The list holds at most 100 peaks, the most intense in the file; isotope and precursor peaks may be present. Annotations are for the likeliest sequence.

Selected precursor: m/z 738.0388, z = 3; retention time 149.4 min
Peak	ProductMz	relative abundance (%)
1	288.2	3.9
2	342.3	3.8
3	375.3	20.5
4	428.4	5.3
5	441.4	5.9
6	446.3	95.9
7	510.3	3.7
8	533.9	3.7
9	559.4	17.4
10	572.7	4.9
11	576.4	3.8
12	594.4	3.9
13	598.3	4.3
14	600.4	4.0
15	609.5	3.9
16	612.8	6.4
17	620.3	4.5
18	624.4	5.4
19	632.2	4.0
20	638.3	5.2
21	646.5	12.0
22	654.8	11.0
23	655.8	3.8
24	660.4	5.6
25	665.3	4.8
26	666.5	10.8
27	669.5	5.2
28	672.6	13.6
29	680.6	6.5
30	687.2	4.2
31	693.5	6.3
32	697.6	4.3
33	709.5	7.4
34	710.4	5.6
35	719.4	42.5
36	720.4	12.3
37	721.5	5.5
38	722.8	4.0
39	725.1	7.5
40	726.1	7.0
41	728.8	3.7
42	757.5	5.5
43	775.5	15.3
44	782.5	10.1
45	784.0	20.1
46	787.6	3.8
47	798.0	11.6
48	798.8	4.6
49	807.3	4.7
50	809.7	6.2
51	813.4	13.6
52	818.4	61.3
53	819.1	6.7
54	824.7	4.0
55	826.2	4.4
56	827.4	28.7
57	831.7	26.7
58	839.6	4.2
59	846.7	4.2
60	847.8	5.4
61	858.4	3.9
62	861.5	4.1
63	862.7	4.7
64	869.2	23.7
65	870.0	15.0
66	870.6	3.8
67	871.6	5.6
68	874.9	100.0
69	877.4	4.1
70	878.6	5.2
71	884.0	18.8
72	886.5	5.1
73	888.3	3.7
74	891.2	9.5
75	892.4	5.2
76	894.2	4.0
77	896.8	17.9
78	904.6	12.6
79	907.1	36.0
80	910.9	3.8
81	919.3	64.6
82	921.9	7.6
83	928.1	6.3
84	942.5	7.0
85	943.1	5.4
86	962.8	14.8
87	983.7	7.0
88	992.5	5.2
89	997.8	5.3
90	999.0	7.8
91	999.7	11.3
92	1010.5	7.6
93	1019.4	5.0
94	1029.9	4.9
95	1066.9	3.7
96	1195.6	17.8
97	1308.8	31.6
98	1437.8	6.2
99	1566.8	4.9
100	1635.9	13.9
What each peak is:
m/z 375.3: y3
m/z 446.3: y4
m/z 533.9: b9 2+
m/z 559.4: y5
m/z 598.3: b10 2+
m/z 600.4: b5
m/z 646.5: y6
m/z 654.8: b11 2+
m/z 669.5: b6-H2O
m/z 719.4: b12 2+
m/z 757.5: y7-H2O
m/z 775.5: y7
m/z 782.5: b7-H2O
m/z 784.0: b13 2+
m/z 798.0: y14-H2O 2+
m/z 818.4: b14-H2O 2+
m/z 827.4: b14 2+
m/z 871.6: y15 2+
m/z 874.9: b15-H2O 2+
m/z 884.0: b15 2+
m/z 886.5: y8-H2O
m/z 904.6: y8
m/z 919.3: b16 2+ or y16-H2O 2+
m/z 928.1: y16 2+
m/z 962.8: b17 2+
m/z 992.5: y17 2+
m/z 999.7: y9-H2O
m/z 1195.6: b10
m/z 1308.8: b11
m/z 1437.8: b12
m/z 1566.8: b13
m/z 1635.9: b14-H2O
Top candidate: (ac)-SVEIESIEHELEESIASLR [very high]
PTMs: acetylation on the N-terminus
Bonds covered: 13 of 18
Source protein: Peroxide-responsive repressor PerR (perR, Q9RQL3)
Position in protein: 2-20
Species: Staphylococcus aureus
Residues the ladder does not order: S1-V2, S6-H9, L18-R19

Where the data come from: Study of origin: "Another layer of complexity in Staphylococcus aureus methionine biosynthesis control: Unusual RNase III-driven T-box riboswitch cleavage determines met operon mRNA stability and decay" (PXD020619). Sample organism: Staphylococcus aureus subsp. aureus str. Newman. The digest was prepared with trypsin. Ions fragmented via CID. Low-resolution MS/MS; allow 0.5 m/z on fragment masses.